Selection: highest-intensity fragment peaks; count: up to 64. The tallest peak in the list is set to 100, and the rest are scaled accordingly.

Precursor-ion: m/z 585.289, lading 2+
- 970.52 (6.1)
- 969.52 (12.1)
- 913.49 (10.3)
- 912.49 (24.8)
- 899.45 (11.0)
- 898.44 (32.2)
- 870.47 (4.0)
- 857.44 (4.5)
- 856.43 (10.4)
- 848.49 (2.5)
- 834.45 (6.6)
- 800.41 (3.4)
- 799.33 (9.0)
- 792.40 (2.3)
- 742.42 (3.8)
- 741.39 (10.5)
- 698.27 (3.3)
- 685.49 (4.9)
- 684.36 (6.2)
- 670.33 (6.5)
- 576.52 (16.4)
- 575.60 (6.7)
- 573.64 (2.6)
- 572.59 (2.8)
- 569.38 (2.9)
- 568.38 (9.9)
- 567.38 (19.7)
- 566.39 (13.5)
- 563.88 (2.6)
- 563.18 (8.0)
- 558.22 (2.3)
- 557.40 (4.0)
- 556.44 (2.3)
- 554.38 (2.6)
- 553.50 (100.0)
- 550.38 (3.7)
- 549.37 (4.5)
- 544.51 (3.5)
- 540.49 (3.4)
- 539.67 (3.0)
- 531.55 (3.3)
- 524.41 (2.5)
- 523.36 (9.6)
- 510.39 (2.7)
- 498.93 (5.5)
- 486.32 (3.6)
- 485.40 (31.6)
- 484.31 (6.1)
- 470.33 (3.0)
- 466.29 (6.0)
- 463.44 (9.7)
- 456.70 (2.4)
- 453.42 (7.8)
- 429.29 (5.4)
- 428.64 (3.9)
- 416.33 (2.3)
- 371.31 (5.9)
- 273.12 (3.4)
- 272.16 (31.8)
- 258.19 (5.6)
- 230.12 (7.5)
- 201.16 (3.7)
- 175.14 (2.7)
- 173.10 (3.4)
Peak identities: no ion series assigned
Peptide call: unknown
Precursor neutral mass: 1168.563 Da

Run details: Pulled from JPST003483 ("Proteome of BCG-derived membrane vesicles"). The analysed material came from Mycobacterium tuberculosis variant bovis BCG. Experimental condition: strain: BCG; material: membrane vesicles; extract: SDS-PAGE in-gel tryptic digest. Digestion: trypsin. Which instrument? LTQ Orbitrap Velos Pro. Fragment tolerance: 0.5 m/z.